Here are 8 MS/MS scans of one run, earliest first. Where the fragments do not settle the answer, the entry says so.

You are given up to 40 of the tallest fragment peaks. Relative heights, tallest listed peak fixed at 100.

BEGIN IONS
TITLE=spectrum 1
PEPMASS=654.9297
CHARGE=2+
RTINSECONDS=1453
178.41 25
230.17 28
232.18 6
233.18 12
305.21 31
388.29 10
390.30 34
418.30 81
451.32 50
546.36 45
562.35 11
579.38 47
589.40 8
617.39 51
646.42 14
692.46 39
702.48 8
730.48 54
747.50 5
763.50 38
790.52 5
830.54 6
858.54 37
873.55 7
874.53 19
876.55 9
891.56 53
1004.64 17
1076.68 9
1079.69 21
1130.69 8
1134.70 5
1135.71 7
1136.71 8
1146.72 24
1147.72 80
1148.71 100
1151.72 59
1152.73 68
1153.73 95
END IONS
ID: none found

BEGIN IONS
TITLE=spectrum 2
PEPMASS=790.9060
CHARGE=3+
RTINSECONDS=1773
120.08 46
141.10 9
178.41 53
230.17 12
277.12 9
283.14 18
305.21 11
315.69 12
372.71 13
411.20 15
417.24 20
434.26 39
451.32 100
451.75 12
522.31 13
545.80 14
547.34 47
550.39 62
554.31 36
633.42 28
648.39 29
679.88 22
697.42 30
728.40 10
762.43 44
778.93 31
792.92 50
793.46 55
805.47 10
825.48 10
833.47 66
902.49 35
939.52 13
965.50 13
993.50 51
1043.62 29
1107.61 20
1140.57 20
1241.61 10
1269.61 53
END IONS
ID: unidentified

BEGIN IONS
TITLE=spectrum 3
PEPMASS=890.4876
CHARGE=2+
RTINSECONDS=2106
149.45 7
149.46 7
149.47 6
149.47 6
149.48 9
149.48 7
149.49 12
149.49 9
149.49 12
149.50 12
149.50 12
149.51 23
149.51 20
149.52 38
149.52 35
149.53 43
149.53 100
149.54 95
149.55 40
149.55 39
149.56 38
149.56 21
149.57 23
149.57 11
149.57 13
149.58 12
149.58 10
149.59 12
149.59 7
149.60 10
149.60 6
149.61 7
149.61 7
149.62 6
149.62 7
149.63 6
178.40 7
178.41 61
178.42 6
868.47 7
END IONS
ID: unidentified

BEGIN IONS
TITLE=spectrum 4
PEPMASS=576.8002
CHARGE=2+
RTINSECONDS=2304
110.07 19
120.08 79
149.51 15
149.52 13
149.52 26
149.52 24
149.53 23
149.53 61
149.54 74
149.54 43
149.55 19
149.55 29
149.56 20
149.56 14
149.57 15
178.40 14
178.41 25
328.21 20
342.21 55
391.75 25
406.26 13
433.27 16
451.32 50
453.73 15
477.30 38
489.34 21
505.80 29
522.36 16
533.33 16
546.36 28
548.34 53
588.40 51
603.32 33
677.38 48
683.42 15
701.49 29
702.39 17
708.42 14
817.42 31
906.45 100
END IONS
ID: unknown

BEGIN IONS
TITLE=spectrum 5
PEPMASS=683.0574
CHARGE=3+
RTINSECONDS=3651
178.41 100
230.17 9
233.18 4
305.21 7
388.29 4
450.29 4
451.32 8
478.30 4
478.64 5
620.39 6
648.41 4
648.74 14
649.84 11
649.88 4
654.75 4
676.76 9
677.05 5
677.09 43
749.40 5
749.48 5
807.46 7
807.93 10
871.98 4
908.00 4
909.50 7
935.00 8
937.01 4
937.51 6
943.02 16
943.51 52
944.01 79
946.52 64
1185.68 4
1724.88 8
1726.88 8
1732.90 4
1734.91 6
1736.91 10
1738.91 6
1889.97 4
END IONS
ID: unidentified

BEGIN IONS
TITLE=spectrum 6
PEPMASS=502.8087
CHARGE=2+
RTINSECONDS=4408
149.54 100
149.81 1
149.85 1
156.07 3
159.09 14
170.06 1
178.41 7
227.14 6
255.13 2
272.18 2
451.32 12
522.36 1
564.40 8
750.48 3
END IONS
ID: unidentified

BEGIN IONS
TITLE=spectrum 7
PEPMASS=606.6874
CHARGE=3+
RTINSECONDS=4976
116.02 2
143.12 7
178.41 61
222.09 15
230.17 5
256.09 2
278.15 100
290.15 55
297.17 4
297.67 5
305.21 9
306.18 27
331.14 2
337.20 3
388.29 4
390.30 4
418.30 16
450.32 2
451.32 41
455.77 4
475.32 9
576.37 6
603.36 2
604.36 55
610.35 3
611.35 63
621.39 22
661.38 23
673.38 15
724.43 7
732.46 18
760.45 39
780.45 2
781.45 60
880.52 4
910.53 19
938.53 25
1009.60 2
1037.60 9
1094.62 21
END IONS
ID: unidentified

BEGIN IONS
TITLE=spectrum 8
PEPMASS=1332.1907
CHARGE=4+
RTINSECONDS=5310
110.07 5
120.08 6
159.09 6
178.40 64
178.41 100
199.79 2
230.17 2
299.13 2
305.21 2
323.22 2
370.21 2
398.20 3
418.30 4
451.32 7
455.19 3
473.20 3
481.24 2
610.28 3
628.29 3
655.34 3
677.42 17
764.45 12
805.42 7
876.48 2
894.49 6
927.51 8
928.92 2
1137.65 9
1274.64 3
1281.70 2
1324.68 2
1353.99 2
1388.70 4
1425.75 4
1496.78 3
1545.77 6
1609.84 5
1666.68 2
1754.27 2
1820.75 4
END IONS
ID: no peptide assigned

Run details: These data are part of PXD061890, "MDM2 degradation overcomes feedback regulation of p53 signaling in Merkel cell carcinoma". The sample was obtained from Homo sapiens. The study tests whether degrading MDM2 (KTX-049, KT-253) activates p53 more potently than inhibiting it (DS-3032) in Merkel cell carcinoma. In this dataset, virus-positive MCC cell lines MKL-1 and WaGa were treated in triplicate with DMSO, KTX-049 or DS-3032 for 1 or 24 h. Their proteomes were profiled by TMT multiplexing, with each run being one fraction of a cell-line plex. Enzyme used for proteolysis: trypsin. Instrument: Orbitrap Fusion Lumos; fragmentation: HCD.